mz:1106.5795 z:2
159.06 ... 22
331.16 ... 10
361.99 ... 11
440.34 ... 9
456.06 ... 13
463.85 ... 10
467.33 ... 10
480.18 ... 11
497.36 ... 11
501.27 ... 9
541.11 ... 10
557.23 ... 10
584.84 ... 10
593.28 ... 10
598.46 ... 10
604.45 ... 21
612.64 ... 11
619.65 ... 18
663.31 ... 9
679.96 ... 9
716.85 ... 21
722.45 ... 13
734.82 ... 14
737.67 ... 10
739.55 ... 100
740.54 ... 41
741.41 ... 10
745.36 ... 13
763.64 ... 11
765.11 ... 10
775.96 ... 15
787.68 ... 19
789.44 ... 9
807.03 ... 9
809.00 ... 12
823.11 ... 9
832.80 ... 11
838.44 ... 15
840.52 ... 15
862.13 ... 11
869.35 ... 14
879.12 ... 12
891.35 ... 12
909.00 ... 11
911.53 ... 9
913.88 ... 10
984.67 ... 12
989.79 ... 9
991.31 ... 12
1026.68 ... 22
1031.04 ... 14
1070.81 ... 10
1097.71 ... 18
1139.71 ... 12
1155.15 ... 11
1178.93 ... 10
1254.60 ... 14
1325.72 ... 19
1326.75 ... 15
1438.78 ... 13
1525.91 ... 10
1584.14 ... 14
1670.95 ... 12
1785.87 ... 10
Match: AGLWSDGSLADLDATPPTIALK (prob. 99%)
Modified residues: none
Formula: C99H158N24O33
Precursor mass error: +1.0 ppm
Matched intensity: 42%
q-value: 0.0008
Measured neutral mass: 2211.144 Da
Stretches of unproven order: A1-G7, P16-I19, A20-K22
Peak labels: 159.06 (imm. W); 331.16 (y(3)); 497.36 (b(5)-18); 663.31 (y(13)^2); 722.45 (y(7)-17); 739.55 (y(7)); 740.54 (y(7) isotope); 763.64 (y(15)^2); 840.52 (y(8)); 869.35 (b(9)-18); 911.53 (y(9)); 1026.68 (y(10)); 1097.71 (p-18^2); 1139.71 (y(11)); 1254.60 (y(12)); 1325.72 (y(13)); 1326.75 (y(13) isotope); 1438.78 (y(14)); 1525.91 (y(15))

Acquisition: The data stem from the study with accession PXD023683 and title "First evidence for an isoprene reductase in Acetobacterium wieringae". Experimental condition: organism: enrichment culture (Acetobacterium wieringae and Comamonas sp.); material: cells; medium: H2/bicarbonate minimal medium; treatment: no isoprene; time: 10 days. The digestion used trypsin. The peptide ions were fragmented by HCD; the mass spectrometer was Orbitrap Fusion Lumos. Expect fragment mass errors of up to 0.5 m/z.